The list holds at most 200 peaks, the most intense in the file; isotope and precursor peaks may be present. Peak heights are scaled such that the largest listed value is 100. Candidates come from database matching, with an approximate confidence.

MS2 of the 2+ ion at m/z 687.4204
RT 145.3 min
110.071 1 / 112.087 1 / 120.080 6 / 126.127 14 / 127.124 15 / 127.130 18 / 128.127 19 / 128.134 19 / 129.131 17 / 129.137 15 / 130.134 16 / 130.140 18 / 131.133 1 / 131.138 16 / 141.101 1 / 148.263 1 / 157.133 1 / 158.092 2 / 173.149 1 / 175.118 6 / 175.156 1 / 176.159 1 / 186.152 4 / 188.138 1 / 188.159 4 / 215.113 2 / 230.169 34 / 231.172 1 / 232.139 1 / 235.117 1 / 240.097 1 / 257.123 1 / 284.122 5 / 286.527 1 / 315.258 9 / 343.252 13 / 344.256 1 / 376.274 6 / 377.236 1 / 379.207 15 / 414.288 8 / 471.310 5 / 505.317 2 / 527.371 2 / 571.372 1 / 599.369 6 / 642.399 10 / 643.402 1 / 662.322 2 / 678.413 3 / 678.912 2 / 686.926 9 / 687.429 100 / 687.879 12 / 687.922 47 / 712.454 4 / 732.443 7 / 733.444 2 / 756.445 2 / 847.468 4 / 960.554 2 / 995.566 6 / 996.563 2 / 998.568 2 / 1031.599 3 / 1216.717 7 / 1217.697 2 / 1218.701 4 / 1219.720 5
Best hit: (+229.16)-LAIDNLEK(+229.16) (99%)
Modifications: a TMT 6/10/11-plex tag on the N-terminus and a TMT 6/10/11-plex tag on K8
Formula: C56[13C]8H110N12[15N]2O18
Monoisotopic mass: 1372.8332 Da
Share of listed intensity explained: 51%
Residues the ladder does not order: none
Assignments:
y_1 376.274
y_2 505.317
y_4 732.443
y_5 847.468
y_6 960.554
y_7 1031.599
b_1 343.252
b_2 414.288
b_3 527.371
b_4 642.399
b_5 756.445
b_7 998.568
a_1 315.258
precursor-H2O++ 678.413
cleaved tag 230.169
reporter 126.127
reporter 127.124
reporter 127.130
reporter 128.127
reporter 128.134
reporter 129.131
reporter 129.137
reporter 130.134
reporter 130.140
reporter 131.133
reporter 131.138
cleaved tag isotope 231.172
b_1 isotope 344.256
b_4 isotope 643.402
precursor-H2O++ isotope 678.912
y_4 isotope 733.444

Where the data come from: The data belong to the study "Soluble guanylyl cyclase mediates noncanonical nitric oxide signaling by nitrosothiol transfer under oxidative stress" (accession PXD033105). Organisms in this study: Mus musculus and Rattus norvegicus. Enzyme used for proteolysis: trypsin. Spectra were acquired on Q Exactive HF.